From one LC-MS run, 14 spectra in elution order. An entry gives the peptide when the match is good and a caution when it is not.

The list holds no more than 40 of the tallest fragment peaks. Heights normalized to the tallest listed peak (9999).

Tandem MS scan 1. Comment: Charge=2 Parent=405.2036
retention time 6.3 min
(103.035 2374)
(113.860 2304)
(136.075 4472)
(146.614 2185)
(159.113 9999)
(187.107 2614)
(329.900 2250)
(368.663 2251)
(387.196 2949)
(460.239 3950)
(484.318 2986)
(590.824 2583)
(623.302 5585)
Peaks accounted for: y4 460.239, y5 623.302, b2 187.107, a2 159.113, Y immonium 136.075
Assignment: SVYPESK
Match confidence: 85%
Elemental formula: C36H56N8O13
Calculated mass: 808.3967 Da
Error: -5.0 ppm
Observed mass: 808.393 Da

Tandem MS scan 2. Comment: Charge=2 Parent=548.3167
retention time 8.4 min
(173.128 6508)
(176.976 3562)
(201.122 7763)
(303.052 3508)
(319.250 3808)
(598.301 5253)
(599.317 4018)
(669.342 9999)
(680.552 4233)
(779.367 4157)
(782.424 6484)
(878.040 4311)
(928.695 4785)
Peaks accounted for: y6 598.301, y7 669.342, y8 782.424, b2 201.122, a2 173.128
Assignment: TVILAAGHGTR
Match confidence: 90%
Elemental formula: C47H82N16O14
Calculated mass: 1094.6196 Da
Error: -0.7 ppm
Observed mass: 1094.619 Da

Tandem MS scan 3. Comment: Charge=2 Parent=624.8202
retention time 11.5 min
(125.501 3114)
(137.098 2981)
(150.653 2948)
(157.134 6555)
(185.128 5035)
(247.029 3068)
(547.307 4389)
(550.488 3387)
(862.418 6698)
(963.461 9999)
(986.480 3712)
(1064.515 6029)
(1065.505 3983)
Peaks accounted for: y5 547.307, y8 862.418, y9 963.461, y10 1064.515, b2 185.128, a2 157.134
Assignment: ALTTGEEASIEK
Match confidence: 90%
Elemental formula: C52H89N13O22
Calculated mass: 1247.6245 Da
Error: +1.1 ppm
Observed mass: 1247.626 Da

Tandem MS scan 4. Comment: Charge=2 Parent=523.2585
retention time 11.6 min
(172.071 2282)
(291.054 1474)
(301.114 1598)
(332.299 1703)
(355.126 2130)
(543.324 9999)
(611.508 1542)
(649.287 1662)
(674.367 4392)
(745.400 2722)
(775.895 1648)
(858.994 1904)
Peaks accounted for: y5 543.324, y6 674.367, y7 745.400, b2 172.071, b3 301.114, b4-17 355.126
Assignment: GNEAMPASIR
Match confidence: 90%
Elemental formula: C42H72N14O15S
Calculated mass: 1044.5022 Da
Error: +0.2 ppm
Observed mass: 1044.502 Da

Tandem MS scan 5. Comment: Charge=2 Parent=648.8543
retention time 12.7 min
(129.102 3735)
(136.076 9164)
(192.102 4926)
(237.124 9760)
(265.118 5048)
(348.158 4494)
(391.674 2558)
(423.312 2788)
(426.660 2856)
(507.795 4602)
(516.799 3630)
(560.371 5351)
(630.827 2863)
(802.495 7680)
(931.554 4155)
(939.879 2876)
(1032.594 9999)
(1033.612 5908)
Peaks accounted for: y5 560.371, y7 802.495, y8 931.554, y9 1032.594, y9^2 516.799, b2 265.118, y1-18 129.102, y9-18^2 507.795, b3-18 348.158, a2 237.124, Y immonium 136.076
Assignment: YTTEEIATIKK
Match confidence: 90%
Elemental formula: C58H97N13O20
Calculated mass: 1295.6973 Da
Error: -2.5 ppm
Observed mass: 1295.694 Da

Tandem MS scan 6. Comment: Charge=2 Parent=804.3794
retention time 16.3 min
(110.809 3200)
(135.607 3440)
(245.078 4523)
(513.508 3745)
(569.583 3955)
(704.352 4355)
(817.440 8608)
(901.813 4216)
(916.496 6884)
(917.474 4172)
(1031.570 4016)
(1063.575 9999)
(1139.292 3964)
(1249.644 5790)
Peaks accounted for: y6 704.352, y7 817.440, y8 916.496, y9 1063.575, y11 1249.644, b2 245.078
Assignment: DENGEFVLNEEGKK
Match confidence: 90%
Elemental formula: C68H106N18O27
Calculated mass: 1606.7475 Da
Error: -2.0 ppm
Observed mass: 1606.744 Da

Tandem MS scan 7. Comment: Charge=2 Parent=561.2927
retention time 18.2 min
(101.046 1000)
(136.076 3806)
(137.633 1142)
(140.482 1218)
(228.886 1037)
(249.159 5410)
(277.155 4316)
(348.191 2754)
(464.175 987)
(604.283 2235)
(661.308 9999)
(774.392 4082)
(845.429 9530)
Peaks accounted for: y6 604.283, y7 661.308, y8 774.392, y9 845.429, b2 277.155, b3 348.191, a2 249.159, Y immonium 136.076
Assignment: IYAIGGPCTAR
Match confidence: 90%
Elemental formula: C49H80N14O14S
Calculated mass: 1120.5699 Da
Error: +0.8 ppm
Observed mass: 1120.571 Da

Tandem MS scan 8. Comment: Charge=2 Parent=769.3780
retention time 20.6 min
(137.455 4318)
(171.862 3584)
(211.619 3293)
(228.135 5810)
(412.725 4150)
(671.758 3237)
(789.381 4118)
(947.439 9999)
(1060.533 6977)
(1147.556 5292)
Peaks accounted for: y6 789.381, y8 947.439, y9 1060.533, y10 1147.556, b2 228.135
Assignment: LNYSIGTDQEIER
Match confidence: 90%
Elemental formula: C65H104N18O25
Calculated mass: 1536.7420 Da
Error: -0.4 ppm
Observed mass: 1536.741 Da

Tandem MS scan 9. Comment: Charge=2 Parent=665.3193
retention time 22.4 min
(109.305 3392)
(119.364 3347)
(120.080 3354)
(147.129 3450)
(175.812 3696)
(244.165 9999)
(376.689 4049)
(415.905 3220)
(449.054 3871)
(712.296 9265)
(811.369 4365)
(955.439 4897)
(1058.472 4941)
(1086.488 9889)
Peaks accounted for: y2 244.165, b7 955.439, b8 1086.488, F immonium 120.080
Assignment: MYREEFVMPK
Match confidence: 60%
Observed mass: 1328.624 Da

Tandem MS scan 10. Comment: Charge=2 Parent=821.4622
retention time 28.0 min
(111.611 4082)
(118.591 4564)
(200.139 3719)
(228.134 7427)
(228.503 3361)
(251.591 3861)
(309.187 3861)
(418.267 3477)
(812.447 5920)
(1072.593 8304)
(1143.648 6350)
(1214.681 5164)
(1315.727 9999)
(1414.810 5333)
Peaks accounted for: y4 418.267, y12 1072.593, y13 1143.648, y14 1214.681, y15 1315.727, y16 1414.810, b2 228.134, b3-18 309.187, a2 200.139, precursor-18^2 812.447
Assignment: QVVTAAGDGAIAAVSAIK
Match confidence: 90%
Elemental formula: C71H124N20O24
Calculated mass: 1640.9097 Da
Error: +0.1 ppm
Observed mass: 1640.910 Da

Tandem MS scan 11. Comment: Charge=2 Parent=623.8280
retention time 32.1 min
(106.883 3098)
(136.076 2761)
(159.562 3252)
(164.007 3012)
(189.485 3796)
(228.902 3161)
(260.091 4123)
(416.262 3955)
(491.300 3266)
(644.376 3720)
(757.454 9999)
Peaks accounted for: y4 416.262, y6 644.376, y7 757.454, b3 260.091
Assignment: GSDMVLLDLGAR
Match confidence: 90%
Elemental formula: C52H91N15O18S
Calculated mass: 1245.6387 Da
Error: +2.2 ppm
Observed mass: 1245.641 Da

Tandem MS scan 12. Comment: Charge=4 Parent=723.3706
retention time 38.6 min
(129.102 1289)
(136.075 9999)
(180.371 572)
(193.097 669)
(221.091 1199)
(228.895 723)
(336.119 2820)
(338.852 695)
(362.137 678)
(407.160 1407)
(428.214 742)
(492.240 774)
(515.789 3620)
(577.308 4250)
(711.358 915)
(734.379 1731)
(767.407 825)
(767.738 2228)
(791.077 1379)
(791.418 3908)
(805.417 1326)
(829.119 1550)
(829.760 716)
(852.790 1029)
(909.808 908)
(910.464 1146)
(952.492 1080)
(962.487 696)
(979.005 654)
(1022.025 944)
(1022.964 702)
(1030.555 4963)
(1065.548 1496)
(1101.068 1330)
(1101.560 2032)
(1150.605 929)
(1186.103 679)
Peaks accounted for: y5 577.308, y7 805.417, y9 1030.555, y9^2 515.789, y18^2 1022.025, y19^2 1065.548, y20^2 1101.068, y20^3 734.379, y21^2 1150.605, y21^3 767.407, y22^2 1186.103, y22^3 791.077, y26^3 909.808, b2 221.091, b3 336.119, b4 407.160, a2 193.097, Y immonium 136.075, y21^3+i 767.738, y20^2+i 1101.560
Assignment: YGDALAVASSADKTFSYIPKLDPASFR
Match confidence: 90%
Elemental formula: C132H200N32O41
Calculated mass: 2889.4549 Da
Error: -0.5 ppm
Observed mass: 2889.453 Da

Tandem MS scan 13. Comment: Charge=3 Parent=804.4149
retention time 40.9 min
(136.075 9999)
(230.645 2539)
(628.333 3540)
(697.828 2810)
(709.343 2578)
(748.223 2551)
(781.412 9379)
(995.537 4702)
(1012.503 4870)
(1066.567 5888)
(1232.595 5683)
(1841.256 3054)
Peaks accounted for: y7 781.412, y9 995.537, y10 1066.567, b6 628.333, b10 1012.503, b12 1232.595, Y immonium 136.075
Assignment: DAEAKLPDTAYGLATIYAITGEK
Match confidence: 90%
Elemental formula: C108H171N25O37
Calculated mass: 2410.2268 Da
Error: -1.6 ppm
Observed mass: 2410.223 Da

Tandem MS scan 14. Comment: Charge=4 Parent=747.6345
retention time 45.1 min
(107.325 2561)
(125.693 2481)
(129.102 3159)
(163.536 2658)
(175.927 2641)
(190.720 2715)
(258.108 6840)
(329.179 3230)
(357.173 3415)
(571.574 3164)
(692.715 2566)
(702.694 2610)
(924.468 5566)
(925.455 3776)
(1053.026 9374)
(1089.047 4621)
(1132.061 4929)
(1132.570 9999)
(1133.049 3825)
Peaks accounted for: y16^2 924.468, y19^2 1053.026, y21^2 1132.061, b3 258.108, b4 357.173, y1-18 129.102, y21^2+i 1132.570
Assignment: AADVVLGVSAGSIEELHDTVEKIEASGYK
Match confidence: 60%
Observed mass: 2986.509 Da

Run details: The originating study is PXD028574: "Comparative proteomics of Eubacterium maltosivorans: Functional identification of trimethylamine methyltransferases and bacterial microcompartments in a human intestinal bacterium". Biological source: Eubacterium maltosivorans. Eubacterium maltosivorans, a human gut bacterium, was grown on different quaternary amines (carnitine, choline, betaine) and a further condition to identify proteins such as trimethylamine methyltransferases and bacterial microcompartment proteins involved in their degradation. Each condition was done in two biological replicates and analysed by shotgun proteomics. The sample: material: cells; medium: basal medium with 2.5 g/L peptone and 2.5 g/L yeast extract; treatment: betaine; dose: 20 mM; time: late exponential phase. Digestion of the proteins employed trypsin. MS/MS on Orbitrap Exploris 480, fragmentation by HCD.